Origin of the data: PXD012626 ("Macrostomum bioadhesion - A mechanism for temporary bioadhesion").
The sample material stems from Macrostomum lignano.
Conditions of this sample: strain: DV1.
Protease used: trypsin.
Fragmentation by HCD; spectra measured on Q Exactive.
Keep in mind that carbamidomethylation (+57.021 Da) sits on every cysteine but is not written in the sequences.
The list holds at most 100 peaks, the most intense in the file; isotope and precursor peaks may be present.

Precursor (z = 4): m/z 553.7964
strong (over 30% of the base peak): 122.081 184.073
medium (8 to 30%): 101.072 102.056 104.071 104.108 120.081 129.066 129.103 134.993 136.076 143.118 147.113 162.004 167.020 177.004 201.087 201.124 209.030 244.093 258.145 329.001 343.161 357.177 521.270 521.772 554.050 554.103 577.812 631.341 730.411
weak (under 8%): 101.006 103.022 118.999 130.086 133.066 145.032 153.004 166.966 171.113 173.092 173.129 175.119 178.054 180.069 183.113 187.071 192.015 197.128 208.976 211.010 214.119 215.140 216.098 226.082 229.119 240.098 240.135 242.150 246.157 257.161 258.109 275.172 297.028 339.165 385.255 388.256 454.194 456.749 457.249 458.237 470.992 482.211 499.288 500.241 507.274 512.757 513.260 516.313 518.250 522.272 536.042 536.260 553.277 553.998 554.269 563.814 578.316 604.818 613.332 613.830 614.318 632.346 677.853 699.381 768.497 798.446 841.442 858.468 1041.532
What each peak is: 147.113 = y1 +K, 275.172 = y2 +Q, 388.256 = y3 +L, 516.313 = y4 +Q, 631.341 = y5 +D, 730.411 = y6 +V, 858.468 = y7 +Q, 521.772 = y18 4+, 129.103 = b2 2+ +KK, 385.255 = b3 +Q, 257.161 = b4 2+ +Q, 699.381 = b6 +DA, 798.446 = b7 +V, 456.749 = b8 2+ +N, 1041.532 = b9 +E, 521.270 = b9 2+, 577.812 = b10 2+ +L, 613.332 = b11 2+ +A, 677.853 = b12 2+ +E, 130.086 = y1-NH3, 258.145 = y2-NH3, 499.288 = y4-NH3, 614.318 = y5-NH3, 841.442 = y7-NH3, 512.757 = b9-NH3 2+, 604.818 = b11-NH3 2+, 339.165 = internal NEL-H2O, 343.161 = internal VNE, 357.177 = internal NEL, 101.072 = immonium Q, 102.056 = immonium E, 457.249 = b8 2+ 13C, 513.260 = b9-NH3 2+ 13C, 578.316 = b10 2+ 13C, 613.830 = b11 2+ 13C, 632.346 = y5 13C
Leading candidate: KKQQDAVNELAEQVDQLQK
Probability: 0.99
Not ruled out: n/a
Mods: none | Chemical formula: C93H158N28O34 | Calculated monoisotopic mass: 2211.1495 Da | Precursor error: +3.1 ppm | Bond coverage: 17 of 18 | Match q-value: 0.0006